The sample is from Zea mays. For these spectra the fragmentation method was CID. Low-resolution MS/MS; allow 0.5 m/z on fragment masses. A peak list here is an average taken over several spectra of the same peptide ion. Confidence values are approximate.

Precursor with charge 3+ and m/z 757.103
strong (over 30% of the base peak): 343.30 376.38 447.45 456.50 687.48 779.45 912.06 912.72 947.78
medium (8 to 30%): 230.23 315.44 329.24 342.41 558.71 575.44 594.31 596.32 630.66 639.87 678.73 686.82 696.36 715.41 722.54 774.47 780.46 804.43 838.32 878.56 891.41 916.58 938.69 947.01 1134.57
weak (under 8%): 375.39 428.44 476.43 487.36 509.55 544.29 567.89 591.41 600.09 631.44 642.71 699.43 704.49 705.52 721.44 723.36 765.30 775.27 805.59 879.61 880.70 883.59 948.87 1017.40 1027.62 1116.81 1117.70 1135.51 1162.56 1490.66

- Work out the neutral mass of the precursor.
  2268.287 Da, obtained as 3 × (m/z − 1.00728).

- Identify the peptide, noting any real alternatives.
  [TMT6plex]-VFVSAASGSVGSLVGQFAK[TMT6plex]
Confidence: 99%
Other candidates: none found

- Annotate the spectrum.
  376.38 y1, 447.45 y2, 594.31 y3, 722.54 y4, 779.45 y5, 878.56 y6, 329.24 b1, 476.43 b2, 575.44 b3, 891.41 b7, 1134.57 b10, 567.89 b10(2+), 596.32 b11(2+), 639.87 b12(2+), 696.36 b13(2+), 1490.66 b14, 774.47 b15(2+), 838.32 b16(2+), 912.06 b17(2+), 947.78 b18(2+), 704.49 y4-H2O, 715.41 b5-H2O, 687.48 b13-H2O(2+), 938.69 b18-H2O(2+), 804.43 b6 or y15(2+), 723.36 y4+i, 780.46 y5+i, 879.61 y6+i, 1135.51 b10+i

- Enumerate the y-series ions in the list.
  y1, y2, y3, y4, y5 and y6.

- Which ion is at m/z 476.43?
  m/z 476.43 represents b2, namely the first 2 residues (VF), charge 1+.